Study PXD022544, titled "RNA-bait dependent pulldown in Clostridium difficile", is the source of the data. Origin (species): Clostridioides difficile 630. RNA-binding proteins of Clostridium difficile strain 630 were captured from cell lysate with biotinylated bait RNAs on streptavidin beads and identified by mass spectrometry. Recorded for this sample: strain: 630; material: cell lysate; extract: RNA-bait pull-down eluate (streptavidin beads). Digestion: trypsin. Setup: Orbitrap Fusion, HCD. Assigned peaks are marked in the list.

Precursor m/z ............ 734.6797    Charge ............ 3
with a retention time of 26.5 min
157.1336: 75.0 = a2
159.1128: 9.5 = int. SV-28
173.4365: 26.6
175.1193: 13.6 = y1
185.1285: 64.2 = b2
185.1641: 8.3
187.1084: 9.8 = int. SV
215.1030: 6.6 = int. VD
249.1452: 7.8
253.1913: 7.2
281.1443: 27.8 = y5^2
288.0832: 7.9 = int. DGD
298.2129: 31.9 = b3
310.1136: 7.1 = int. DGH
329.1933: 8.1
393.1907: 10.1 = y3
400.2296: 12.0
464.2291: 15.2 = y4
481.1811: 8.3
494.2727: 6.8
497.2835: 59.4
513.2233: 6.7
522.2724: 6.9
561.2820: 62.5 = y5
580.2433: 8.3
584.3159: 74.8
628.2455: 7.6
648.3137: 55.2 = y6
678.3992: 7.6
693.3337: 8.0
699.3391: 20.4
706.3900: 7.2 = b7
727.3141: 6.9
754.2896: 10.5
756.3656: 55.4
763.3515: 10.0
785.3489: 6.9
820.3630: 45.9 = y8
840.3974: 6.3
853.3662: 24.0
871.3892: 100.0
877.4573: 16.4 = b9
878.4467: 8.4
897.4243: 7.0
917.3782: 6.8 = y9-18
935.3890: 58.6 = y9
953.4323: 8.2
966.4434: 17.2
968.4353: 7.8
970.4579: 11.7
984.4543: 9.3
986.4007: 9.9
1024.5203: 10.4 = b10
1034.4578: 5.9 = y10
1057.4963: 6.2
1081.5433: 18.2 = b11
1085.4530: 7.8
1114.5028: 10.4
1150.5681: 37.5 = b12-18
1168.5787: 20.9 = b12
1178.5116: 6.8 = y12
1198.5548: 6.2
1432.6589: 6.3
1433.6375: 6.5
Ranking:
#1 ALLVDGHGNFGSVDGDSPASMR (45%)
#2 ALLVDGHGNFGSVDGDSPAAM[Oxidation]R (40%)
The evidence is split between these peptides.
Neutral mass: 2201.017 Da